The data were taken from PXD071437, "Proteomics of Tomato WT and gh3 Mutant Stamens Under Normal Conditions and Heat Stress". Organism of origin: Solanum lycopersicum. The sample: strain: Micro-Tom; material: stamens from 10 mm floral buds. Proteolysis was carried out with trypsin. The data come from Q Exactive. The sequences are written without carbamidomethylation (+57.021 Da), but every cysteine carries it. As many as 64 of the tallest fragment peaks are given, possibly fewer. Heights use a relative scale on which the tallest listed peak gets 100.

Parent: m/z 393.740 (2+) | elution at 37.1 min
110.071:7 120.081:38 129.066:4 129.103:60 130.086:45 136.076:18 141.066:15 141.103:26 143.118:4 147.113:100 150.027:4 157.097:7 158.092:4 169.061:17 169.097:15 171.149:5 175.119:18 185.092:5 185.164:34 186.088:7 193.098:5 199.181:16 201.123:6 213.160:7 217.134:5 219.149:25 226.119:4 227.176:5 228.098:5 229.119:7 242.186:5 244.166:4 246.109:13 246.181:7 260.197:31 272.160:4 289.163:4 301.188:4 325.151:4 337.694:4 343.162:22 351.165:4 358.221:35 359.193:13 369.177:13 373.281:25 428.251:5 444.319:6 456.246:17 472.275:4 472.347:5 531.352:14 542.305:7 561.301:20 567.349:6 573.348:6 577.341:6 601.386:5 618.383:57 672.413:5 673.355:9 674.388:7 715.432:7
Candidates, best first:
1. APSSALLK | 99%
PTMs: none
Molecular formula: C35H63N9O11
Intensity explained: 60%
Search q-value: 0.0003
Observed mass: 785.465 Da
Fragment annotation: 129.103 is y1-H2O, 130.086 is y1-NH3, 141.103 is a2, 147.113 is y1, 157.097 is internal-PS-CO, 169.097 is b2, 185.092 is internal-PS, 199.181 is internal-LL-CO, 227.176 is internal-LL, 228.098 is internal-SSA-H2O, 242.186 is y2-H2O, 246.109 is internal-SSA, 260.197 is y2, 272.160 is internal-SAL, 325.151 is b4-H2O, 343.162 is b4, 358.221 is y7 2+, 359.193 is internal-SSAL, 373.281 is y3, 444.319 is y4, 456.246 is internal-PSSAL, 531.352 is y5, 618.383 is y6, 715.432 is y7